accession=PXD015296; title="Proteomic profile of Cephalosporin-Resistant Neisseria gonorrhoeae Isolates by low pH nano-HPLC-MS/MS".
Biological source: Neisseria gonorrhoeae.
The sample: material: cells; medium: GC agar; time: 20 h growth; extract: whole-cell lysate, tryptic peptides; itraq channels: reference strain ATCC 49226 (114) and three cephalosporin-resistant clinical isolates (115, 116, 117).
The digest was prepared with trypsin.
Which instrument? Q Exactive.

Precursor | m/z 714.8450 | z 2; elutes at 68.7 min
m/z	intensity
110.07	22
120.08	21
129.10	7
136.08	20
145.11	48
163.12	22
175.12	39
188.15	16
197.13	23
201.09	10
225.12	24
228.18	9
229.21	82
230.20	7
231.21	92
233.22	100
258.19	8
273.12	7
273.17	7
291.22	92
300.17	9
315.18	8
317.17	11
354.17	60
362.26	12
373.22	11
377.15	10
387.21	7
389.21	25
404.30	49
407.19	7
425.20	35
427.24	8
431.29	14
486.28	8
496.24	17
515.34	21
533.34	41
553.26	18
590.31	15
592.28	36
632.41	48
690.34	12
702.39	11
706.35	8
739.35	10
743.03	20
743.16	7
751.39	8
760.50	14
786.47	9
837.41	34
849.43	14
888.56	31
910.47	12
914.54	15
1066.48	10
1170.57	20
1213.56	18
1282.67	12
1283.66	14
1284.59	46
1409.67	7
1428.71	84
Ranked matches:
* (itraq4)-AFNDFVSDVDR (prob. 0.90)
Calculated monoisotopic mass: 1427.6803 Da
Mass error: -3.4 ppm
Share of listed intensity explained: 18%
Cleavages seen: 6 of 10
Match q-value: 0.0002
Order not fixed by the main ion series: N3-D4, V6-D8, V9-D10
Interpreted peaks: Imm-F = 120.08, whole tag = 145.11, y(1) = 175.12, a(1) = 188.15, y(2)-NH3 = 273.12, y(3) = 389.21, b(4) = 592.28, y(6) = 690.34, b(5) = 739.35, y(7) = 837.41, y(9) = 1066.48, y(10) = 1213.56